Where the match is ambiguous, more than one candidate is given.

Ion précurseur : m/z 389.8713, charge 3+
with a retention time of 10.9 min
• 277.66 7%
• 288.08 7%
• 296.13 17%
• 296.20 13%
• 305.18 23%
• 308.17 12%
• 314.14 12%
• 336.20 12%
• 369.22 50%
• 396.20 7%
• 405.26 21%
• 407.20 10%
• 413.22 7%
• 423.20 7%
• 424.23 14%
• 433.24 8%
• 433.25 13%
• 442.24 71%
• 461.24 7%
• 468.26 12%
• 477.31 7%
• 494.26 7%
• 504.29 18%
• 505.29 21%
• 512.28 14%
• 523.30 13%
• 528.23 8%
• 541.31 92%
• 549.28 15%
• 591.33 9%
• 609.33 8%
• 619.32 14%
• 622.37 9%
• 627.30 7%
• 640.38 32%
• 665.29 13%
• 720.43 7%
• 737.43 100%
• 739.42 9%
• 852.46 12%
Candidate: VDTDPVVHASK - 0.99
Mods: none
Calculated monoisotopic mass: 1166.5932 Da
Intensity explained: 68%
Bonds covered: 6 of 10
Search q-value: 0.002
Neutral mass: 1166.592 Da
Peaks accounted for:
PVV internal: 296.20
y(3): 305.18
VVH internal: 336.20
y(7)++: 369.22
y(4)-H2O: 424.23
PVVH internal: 433.25
y(4): 442.24
y(9)-H2O++: 468.26
PVVHA internal: 504.29
y(5)-H2O: 523.30
b(5): 528.23
y(5): 541.31
PVVHAS internal: 591.33
y(6)-H2O: 622.37
b(6): 627.30
y(6): 640.38
y(7): 737.43
y(8): 852.46

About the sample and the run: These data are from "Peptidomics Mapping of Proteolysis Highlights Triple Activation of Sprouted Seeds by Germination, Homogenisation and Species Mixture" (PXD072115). Spectra from timsTOF Pro.